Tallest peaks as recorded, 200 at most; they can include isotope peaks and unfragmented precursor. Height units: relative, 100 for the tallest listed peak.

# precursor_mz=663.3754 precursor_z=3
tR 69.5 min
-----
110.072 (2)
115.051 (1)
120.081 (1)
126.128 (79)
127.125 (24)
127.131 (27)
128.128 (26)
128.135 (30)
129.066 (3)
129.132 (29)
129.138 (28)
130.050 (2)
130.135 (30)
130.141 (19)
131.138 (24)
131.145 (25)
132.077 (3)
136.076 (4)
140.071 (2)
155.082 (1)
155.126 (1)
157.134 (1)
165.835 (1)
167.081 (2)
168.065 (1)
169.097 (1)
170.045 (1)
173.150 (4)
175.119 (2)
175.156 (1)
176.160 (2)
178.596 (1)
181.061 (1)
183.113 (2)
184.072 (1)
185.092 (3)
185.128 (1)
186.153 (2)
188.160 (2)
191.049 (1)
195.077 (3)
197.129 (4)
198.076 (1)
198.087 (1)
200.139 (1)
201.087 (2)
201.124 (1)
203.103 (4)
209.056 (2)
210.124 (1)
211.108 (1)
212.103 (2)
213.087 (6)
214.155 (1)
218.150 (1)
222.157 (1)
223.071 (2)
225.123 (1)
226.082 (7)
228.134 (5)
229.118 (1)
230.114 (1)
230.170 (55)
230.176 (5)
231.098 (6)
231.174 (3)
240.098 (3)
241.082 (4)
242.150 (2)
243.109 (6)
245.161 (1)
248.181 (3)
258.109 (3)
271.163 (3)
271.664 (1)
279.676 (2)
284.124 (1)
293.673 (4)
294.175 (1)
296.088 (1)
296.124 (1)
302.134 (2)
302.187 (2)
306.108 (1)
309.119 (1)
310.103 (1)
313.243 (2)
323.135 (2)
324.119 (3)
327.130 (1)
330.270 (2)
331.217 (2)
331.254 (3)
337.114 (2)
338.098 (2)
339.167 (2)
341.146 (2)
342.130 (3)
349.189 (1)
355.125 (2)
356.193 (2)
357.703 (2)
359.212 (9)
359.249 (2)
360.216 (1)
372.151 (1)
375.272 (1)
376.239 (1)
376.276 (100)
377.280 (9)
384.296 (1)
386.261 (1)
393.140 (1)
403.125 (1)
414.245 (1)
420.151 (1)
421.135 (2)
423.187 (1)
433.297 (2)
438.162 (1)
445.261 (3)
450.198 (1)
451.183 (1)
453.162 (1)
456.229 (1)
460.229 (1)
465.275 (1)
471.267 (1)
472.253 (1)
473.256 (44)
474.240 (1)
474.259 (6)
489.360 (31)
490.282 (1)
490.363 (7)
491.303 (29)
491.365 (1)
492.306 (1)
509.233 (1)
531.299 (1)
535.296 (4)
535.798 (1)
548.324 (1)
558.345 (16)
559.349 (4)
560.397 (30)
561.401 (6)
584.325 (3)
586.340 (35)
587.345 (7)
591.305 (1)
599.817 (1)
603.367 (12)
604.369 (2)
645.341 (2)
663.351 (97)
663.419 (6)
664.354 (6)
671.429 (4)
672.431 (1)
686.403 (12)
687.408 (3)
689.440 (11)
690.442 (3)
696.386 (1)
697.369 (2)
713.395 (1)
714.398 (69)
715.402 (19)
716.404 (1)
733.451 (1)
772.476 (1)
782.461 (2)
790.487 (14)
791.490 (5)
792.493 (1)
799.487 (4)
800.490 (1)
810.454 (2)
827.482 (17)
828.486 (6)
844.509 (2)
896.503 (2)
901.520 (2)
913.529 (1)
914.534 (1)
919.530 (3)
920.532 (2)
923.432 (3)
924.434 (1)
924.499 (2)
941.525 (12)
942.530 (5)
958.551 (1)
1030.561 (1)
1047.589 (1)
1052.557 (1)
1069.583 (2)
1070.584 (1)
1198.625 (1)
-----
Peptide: [+229.1629]-ENLQLNQETEAIK[+229.1629]
Probability: 99%
Other contenders: n/a
Modified residues: a TMT 6/10/11-plex tag on the N-terminus and a TMT 6/10/11-plex tag on K13
Theoretical neutral mass: 1987.0992 Da
Precursor mass error: +2.6 ppm
Matched intensity: 74%
Bond coverage: 12 of 12
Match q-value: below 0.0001
Protein's organism: Homo sapiens
Residues whose order the peaks leave open: none
Explained peaks:
376.276	y1+
489.360	y2+
560.397	y3+
689.440	y4+
790.487	y5+
919.530	y6+
1047.589	y7+
359.212	b1+
473.256	b2+
586.340	b3+
714.398	b4+
827.482	b5+
941.525	b6+
1069.583	b7+
1198.625	b8+
359.249	y1-NH3+
671.429	y4-H2O+
772.476	y5-H2O+
901.520	y6-H2O+
1030.561	y7-NH3+
456.229	b2-NH3+
696.386	b4-H2O+
697.369	b4-NH3+
810.454	b5-NH3+
924.499	b6-NH3+
1052.557	b7-NH3+
331.217	a1+
445.261	a2+
558.345	a3+
686.403	a4+
799.487	a5+
913.529	a6+
157.134	AI-CO internal
185.128	AI internal
200.139	NL-CO internal
201.087	EA internal
203.103	ET-CO internal
213.087	ET-H2O internal
214.155	LQ-CO internal
228.134	NL internal
230.114	QE-CO internal
231.098	ET internal
240.098	QE-H2O internal
242.150	LQ internal
243.109	NQ internal
258.109	QE internal
284.124	TEA-H2O internal
302.134	TEA internal
356.193	NLQ internal
372.151	NQE internal
230.170	whole tag
126.128	reporter ion
127.125	reporter ion
127.131	reporter ion
128.128	reporter ion
128.135	reporter ion
129.132	reporter ion
129.138	reporter ion
130.135	reporter ion
130.141	reporter ion
131.138	reporter ion
131.145	reporter ion
231.174	whole tag M+1
360.216	b1+ M+1
377.280	y1+ M+1
474.259	b2+ M+1
490.363	y2+ M+1
491.365	y2+ M+2
559.349	a3+ M+1
561.401	y3+ M+1
587.345	b3+ M+1
672.431	y4-H2O+ M+1
687.408	a4+ M+1
690.442	y4+ M+1
715.402	b4+ M+1
716.404	b4+ M+2
791.490	y5+ M+1
792.493	y5+ M+2
800.490	a5+ M+1
828.486	b5+ M+1
914.534	a6+ M+1
920.532	y6+ M+1
942.530	b6+ M+1
1070.584	b7+ M+1

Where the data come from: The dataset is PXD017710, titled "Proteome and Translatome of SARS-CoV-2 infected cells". In terms of species, the sample is from Homo sapiens. Conditions of this sample: run type: fraction series; material: cells; fraction: 2. Digestion was done with trypsin. Instrument: Q Exactive HF, HCD.